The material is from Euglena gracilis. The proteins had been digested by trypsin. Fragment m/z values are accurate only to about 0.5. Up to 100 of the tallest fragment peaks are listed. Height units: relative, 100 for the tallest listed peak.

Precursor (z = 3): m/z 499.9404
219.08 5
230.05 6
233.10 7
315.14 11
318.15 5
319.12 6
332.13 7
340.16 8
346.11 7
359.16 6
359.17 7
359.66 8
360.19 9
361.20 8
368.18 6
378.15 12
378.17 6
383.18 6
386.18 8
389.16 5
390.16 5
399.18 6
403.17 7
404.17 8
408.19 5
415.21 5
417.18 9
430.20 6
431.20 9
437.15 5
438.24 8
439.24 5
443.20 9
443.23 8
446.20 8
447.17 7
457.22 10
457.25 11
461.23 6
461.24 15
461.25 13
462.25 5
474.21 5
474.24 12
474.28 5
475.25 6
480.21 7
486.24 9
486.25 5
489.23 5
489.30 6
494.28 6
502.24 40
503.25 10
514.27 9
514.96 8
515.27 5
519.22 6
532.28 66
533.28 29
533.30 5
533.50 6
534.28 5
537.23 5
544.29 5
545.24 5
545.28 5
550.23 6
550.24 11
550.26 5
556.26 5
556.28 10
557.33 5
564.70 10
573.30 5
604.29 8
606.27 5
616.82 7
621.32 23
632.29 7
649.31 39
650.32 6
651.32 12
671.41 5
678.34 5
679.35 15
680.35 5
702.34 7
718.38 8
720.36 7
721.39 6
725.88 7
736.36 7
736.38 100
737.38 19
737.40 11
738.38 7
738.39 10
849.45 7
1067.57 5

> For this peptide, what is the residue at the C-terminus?
K, lysine.

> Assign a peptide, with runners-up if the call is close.
LAM[+15.9949]VAFLGFATAAAK (prob. 99%)

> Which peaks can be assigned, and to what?
b3 = 332.13 | y7++ = 340.16 | y8-H2O++ = 359.66 | y4 = 360.19 | b4 = 431.20 | y5-H2O = 443.20 | y5 = 461.24 | a5 = 474.24 | b5 = 502.24 | b5 iso1 = 503.25 | y6-H2O = 514.27 | y6 = 532.28 | y6 iso1 = 533.28 | a6 = 621.32 | b6 = 649.31 | b6 iso1 = 650.32 | y7 = 679.35 | y7 iso1 = 680.35 | y8-H2O = 718.38 | y8 = 736.38 | y8 iso1 = 737.38 | y9 = 849.45 | y11 = 1067.57

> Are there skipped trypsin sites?
No site was missed.

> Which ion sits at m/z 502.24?
At m/z 502.24 the ion is b5, which denotes the first 5 residues (LAMVA), charge 1+.

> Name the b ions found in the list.
b3, b4, b5 and b6.

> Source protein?
Chloroplast light-harvesting protein CP29 Lhcb4 (A4QPH7), residues 231 to 245.